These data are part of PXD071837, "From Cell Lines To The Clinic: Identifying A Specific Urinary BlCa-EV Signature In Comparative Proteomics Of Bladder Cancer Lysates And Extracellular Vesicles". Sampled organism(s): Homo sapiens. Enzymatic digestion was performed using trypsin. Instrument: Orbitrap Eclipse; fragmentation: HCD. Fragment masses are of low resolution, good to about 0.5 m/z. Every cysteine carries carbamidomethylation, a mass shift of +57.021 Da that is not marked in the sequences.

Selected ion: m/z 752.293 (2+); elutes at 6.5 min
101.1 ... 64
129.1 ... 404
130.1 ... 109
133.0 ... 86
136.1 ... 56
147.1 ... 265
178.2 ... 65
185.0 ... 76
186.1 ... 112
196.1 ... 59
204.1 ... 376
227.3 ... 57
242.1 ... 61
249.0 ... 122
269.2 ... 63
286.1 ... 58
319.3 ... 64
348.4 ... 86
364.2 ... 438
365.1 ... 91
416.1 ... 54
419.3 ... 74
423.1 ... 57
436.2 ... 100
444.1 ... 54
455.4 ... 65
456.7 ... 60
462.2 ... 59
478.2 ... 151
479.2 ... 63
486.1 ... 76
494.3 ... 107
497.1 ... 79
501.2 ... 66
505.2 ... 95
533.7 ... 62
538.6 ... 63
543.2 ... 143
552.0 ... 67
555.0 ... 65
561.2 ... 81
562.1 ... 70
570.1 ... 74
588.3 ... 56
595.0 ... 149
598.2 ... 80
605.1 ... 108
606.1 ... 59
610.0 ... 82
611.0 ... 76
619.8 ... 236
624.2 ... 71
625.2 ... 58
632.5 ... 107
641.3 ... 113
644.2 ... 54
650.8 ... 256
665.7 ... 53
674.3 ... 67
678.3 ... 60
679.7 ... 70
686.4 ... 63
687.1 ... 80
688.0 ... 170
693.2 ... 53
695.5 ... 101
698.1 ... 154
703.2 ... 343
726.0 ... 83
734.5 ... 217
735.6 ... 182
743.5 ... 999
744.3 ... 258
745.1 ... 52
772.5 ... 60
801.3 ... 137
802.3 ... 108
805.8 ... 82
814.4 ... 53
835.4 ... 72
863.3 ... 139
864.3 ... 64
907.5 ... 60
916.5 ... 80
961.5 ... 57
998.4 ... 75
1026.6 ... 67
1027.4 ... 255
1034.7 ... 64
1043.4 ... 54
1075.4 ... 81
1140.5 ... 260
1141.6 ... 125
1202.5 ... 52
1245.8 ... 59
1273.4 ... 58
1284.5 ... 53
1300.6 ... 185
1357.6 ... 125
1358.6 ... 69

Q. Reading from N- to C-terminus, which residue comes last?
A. Lysine, symbol K.

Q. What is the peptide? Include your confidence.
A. EREQCCYNCGK
Estimated confidence: near certain, 99%
Alternatives: none found

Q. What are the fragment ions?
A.
y1: 147.1
y2: 204.1
y3: 364.2
y4: 478.2
y5: 641.3
y6: 801.3
y9++: 610.0
y10++: 688.0
b2: 286.1
b4: 543.2
b5: 703.2
b6: 863.3
b8: 1140.5
b9++: 650.8
y1-H2O: 129.1
y2-H2O: 186.1
y5-NH3: 624.2
b2-NH3: 269.2
a7: 998.4
p-H2O++: 743.5
Y immonium: 136.1
y3 M+1: 365.1
y4 M+1: 479.2
b6 M+1: 864.3
b8 M+1: 1141.6

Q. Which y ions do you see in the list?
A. y1, y2, y3, y4, y5, y6, y9 and y10.

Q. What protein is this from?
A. CCHC-type zinc finger nucleic acid binding protein (CNBP, P62633), residues 93 to 103.